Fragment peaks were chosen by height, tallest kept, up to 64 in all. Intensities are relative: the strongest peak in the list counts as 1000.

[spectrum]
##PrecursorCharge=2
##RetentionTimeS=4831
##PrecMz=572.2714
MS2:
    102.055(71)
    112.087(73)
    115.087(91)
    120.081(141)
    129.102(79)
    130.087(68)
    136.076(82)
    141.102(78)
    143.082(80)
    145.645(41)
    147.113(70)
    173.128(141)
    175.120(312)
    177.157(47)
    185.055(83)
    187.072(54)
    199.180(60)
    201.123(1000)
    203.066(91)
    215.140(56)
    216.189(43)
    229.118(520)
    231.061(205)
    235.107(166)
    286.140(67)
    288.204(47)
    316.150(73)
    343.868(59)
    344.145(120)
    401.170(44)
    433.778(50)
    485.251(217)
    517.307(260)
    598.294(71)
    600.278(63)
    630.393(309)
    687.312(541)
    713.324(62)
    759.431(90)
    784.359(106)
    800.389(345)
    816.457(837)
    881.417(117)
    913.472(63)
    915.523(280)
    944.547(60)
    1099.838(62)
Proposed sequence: DDLLSDYFR
Certainty: high
Modifications: none | Molecular formula: C51H74N12O18 | Calculated mass: 1142.5244 Da | Bond coverage: 6 of 8 | Protein: Protein Daple (CCDC88C, Q9P219) | Position in protein: 1693-1701 | Organism: Homo sapiens | Observed mass: 1142.528 Da | Residues whose order the peaks leave open: Y7-F8
Peaks accounted for: 112.09: Imm-R-NH3; 120.08: Imm-F; 136.08: Imm-Y; 175.12: y1; 203.07: a2; 231.06: b2; 316.15: a3; 344.15: b3; 485.25: y3; 600.28: y4; 687.31: y5; 800.39: y6; 913.47: y7
Probable co-eluting peptide: DLVGELGTALR (2+, m/z 572.32): 229.12: b2; 288.20: y2; 517.31: y5; 630.39: y6; 759.43: y7; 816.46: y8; 915.52: y9

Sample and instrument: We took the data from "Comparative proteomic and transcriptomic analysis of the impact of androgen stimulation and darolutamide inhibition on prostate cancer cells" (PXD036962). The specimen is from Homo sapiens. Digestion protease: trypsin. For these measurements the instrument was Q Exactive Plus and fragmentation was done by HCD.